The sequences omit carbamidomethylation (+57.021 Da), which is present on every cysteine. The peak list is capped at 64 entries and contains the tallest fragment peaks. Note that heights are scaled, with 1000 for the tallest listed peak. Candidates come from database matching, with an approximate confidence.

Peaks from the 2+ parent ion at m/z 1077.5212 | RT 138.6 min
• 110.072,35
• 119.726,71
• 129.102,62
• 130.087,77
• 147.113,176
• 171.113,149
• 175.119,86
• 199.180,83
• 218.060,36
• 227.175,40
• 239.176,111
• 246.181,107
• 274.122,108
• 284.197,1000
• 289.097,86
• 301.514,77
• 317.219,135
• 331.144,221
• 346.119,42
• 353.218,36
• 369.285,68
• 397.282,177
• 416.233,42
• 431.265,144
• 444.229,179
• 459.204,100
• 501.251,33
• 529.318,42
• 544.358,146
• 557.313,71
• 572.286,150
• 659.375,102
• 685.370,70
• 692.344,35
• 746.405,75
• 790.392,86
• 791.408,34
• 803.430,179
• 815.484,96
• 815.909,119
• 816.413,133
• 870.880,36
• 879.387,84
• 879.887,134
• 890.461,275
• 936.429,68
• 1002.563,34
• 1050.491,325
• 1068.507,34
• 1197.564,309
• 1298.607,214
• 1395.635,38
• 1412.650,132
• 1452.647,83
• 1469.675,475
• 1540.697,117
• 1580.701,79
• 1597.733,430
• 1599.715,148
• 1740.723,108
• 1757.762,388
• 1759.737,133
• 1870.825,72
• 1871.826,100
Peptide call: GLIICGAGNTFCSGSDLNAVK
Est. probability: 0.99
PTMs: only the fixed ones; Matched intensity: 77%; From protein: Ethylmalonyl-CoA decarboxylase (ECHDC1, F1NB38); Order not fixed by the main ion series: G1-L2, D16-L17
Peak assignments: y1 +K = 147.113, y2 +V = 246.181, y3 +A = 317.219, y4 +N = 431.265, y6 +DL = 659.375, y7 +S = 746.405, y8 +G = 803.430, y9 +S = 890.461, y10 +C = 1050.491, y11 +F = 1197.564, y12 +T = 1298.607, y13 +N = 1412.650, y14 +G = 1469.675, y15 +A = 1540.697, y16 +G = 1597.733, y17 +C = 1757.762, y17 2+ = 879.387, b2 +GL = 171.113, b3 +I = 284.197, b4 +I = 397.282, b5 +C = 557.313, b7 +GA = 685.370, y1-H2O = 129.102, y1-NH3 = 130.087, y13-NH3 = 1395.635, y14-NH3 = 1452.647, y16-NH3 = 1580.701, y17-NH3 = 1740.723, y17-NH3 2+ = 870.880, a4 = 369.285, a5 = 529.318, precursor-H2O 2+ = 1068.507, internal-LI-CO = 199.180, internal-CG = 218.060, internal-LI = 227.175, internal-IC = 274.122, internal-CGA = 289.097, internal-ICG = 331.144, internal-CGAG = 346.119, internal-IICG = 444.229, y17 2+ isotope = 879.887

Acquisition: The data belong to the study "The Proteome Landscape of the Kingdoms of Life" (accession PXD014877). Recorded for this sample: organism: Gallus gallus; fraction: high-pH fraction 7. Digestion of the proteins employed trypsin. Spectra were acquired by HCD fragmentation; the instrument was Q Exactive.